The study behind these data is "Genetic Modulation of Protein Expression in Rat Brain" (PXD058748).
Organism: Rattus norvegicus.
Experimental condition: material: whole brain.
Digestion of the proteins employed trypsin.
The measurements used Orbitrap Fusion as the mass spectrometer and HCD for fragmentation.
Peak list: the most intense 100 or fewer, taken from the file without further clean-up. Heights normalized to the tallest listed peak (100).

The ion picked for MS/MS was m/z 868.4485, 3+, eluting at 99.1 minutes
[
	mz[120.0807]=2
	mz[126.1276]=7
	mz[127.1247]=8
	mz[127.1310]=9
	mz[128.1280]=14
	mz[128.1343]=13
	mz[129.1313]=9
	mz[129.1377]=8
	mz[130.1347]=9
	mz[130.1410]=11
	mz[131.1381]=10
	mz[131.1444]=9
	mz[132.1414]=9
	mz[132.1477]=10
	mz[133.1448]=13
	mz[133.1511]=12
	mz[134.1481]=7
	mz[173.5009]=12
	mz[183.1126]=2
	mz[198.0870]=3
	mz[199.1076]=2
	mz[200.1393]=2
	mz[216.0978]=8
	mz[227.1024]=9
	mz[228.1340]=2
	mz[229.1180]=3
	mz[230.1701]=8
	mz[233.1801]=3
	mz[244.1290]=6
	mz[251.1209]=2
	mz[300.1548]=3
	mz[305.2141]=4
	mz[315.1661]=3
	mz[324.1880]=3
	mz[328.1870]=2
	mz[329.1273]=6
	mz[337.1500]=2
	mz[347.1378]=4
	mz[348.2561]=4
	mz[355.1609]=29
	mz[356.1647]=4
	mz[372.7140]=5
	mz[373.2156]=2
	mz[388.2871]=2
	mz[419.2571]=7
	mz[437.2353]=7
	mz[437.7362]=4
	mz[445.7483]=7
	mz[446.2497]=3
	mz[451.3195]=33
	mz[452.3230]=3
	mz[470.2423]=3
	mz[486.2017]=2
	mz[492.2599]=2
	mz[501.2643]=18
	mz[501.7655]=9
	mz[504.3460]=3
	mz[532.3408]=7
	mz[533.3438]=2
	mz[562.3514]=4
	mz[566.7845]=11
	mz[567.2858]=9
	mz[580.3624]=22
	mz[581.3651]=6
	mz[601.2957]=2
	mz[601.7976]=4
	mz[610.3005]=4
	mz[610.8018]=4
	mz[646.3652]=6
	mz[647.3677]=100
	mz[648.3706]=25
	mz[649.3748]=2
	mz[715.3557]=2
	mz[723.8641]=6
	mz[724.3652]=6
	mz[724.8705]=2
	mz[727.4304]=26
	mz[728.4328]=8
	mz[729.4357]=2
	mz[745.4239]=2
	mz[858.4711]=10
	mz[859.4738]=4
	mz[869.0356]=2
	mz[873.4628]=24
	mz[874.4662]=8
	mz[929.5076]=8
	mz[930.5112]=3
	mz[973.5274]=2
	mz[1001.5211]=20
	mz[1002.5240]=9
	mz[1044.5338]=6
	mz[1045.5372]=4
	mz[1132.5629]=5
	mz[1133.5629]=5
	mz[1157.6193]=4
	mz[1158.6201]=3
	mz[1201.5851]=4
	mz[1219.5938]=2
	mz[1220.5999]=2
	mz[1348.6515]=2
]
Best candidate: (tmtpro)-NLDPEQMSQVLDAMFEK(tmtpro) (secure, 99%)
Modified residues: a TMTpro tag on the N-terminus and a TMTpro tag on K17; Formula: C101[13C]14H185N23[15N]4O36S2; Measured neutral mass: 2602.324 Da
Assignments: imm(F) at 120.0807; tag reporter at 126.1276; tag reporter at 127.1247; tag reporter at 127.1310; tag reporter at 128.1280; tag reporter at 128.1343; tag reporter at 129.1313; tag reporter at 129.1377; tag reporter at 130.1347; tag reporter at 130.1410; tag reporter at 131.1381; tag reporter at 131.1444; tag reporter at 132.1414; tag reporter at 132.1477; tag reporter at 133.1448; tag reporter at 133.1511; tag reporter at 134.1481; SQ-H2O internal at 198.0870; PE-CO internal at 199.1076; QV-CO internal at 200.1393; SQ internal at 216.0978; PE internal at 227.1024; QV internal at 228.1340; LD internal at 229.1180; LDA internal at 300.1548; cleaved tag at 305.2141; SQV internal at 315.1661; VLD internal at 328.1870; QMS-H2O internal at 329.1273; PEQ-H2O internal at 337.1500; QMS internal at 347.1378; PEQ internal at 355.1609; PEQ internal M+1 at 356.1647; b1 at 419.2571; y1 at 451.3195; y1 M+1 at 452.3230; PEQM internal at 486.2017; a2 at 504.3460; b2 at 532.3408; b2 M+1 at 533.3438; y2-H2O at 562.3514; y2 at 580.3624; y2 M+1 at 581.3651; b3 at 647.3677; b3 M+1 at 648.3706; b3 M+2 at 649.3748; y3 at 727.4304; y3 M+1 at 728.4328; y3 M+2 at 729.4357; y4 at 858.4711; y4 M+1 at 859.4738; b5 at 873.4628; b5 M+1 at 874.4662; y5 at 929.5076; y5 M+1 at 930.5112; a6 at 973.5274; b6 at 1001.5211; b6 M+1 at 1002.5240; y6 at 1044.5338; y6 M+1 at 1045.5372; b7 at 1132.5629; b7 M+1 at 1133.5629; y7 at 1157.6193; y7 M+1 at 1158.6201; b8-H2O at 1201.5851; b8 at 1219.5938; b8 M+1 at 1220.5999